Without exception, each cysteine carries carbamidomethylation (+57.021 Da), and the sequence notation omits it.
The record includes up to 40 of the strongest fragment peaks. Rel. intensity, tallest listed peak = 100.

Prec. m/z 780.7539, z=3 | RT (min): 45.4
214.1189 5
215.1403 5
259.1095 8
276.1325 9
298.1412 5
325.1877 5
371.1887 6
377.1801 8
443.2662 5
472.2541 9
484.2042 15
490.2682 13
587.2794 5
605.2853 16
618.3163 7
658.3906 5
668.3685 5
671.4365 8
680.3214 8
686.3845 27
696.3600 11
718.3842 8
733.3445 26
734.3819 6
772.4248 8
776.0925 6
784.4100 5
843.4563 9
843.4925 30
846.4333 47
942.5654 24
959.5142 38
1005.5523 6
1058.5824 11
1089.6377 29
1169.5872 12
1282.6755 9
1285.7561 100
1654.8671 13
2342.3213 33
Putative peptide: IFTGAPVPAEADLVIIQEEATR
Probability correct: 0.90
Chemical formula: C105H170N26O34 | Intensity explained: 45% | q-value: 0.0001 | Observed mass: 2339.240 Da | Order taken from the database: I1-A5, P6-V7, P8-D12, E18-R22
Fragment assignments: 298.1412: internal PAE, 325.1877: internal GAPV, 377.1801: internal FTGA, 472.2541: b5-H2O, 484.2042: internal PAEAD, 490.2682: b5, 587.2794: y5-H2O, 605.2853: y5, 658.3906: a7, 668.3685: b7-H2O, 686.3845: b7, 733.3445: y6, 846.4333: y7, 959.5142: y8, 1058.5824: y9, 1169.5872: b12, 1282.6755: b13, 1654.8671: y15
Probably co-isolated: FQPVFVGDVAAVIAK (2+, m/z 780.94): 276.1325: b2, 843.4925: y9, 942.5654: y10, 1089.6377: y11, 1285.7561: y13

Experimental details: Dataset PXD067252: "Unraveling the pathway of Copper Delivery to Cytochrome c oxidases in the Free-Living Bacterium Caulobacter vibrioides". The sample comes from Caulobacter vibrioides NA1000. Protease used: trypsin. Which instrument? timsTOF Pro.